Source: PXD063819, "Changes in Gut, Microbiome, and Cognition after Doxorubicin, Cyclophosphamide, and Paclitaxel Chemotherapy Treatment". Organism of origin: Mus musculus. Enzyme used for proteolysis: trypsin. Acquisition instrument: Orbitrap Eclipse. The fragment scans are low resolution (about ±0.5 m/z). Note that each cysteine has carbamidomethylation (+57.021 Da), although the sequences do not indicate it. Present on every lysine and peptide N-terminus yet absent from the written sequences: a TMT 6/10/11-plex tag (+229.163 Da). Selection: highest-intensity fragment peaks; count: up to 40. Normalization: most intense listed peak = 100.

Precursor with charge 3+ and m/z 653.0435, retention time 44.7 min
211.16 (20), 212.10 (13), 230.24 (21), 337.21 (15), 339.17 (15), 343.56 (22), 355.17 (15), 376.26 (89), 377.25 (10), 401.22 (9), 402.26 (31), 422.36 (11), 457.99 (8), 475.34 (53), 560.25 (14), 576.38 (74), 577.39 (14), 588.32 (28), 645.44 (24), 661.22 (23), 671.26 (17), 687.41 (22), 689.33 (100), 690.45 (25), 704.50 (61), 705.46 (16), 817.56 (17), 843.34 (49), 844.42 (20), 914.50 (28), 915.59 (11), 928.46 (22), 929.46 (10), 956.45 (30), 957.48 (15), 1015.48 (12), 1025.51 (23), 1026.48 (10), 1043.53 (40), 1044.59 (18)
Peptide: GDWTPGLSPIQTVK
Confidence: near certain, 99%
Formula: C84[13C]8H147N19[15N]2O25
Error: +0.0 ppm
Explained intensity: 79%
Cleavages seen: 11 of 13
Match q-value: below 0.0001
Precursor neutral mass: 1956.109 Da
Order not fixed by the main ion series: G1-D2, P5-G6
Fragment assignments:
211.16 20 ?
212.10 13 ?
230.24 21 ?
337.21 15 ?
339.17 15 ?
343.56 22 ?
355.17 15 ?
376.26 89 y(1)
377.25 10 y(1) isotope
401.22 9 ?
402.26 31 b(2)
422.36 11 b(6)++
457.99 8 y(6)++
475.34 53 y(2)
560.25 14 a(3)
576.38 74 y(3)
577.39 14 y(3) isotope
588.32 28 b(3)
645.44 24 ?
661.22 23 ?
671.26 17 b(4)-H2O
687.41 22 y(4)-NH3
689.33 100 b(4)
690.45 25 b(4) isotope
704.50 61 y(4)
705.46 16 y(4) isotope
817.56 17 y(5)
843.34 49 b(6)
844.42 20 b(6) isotope
914.50 28 y(6)
915.59 11 y(6) isotope
928.46 22 ?
929.46 10 ?
956.45 30 b(7)
957.48 15 b(7) isotope
1015.48 12 ?
1025.51 23 b(8)-H2O
1026.48 10 b(8)-H2O isotope
1043.53 40 b(8)
1044.59 18 b(8) isotope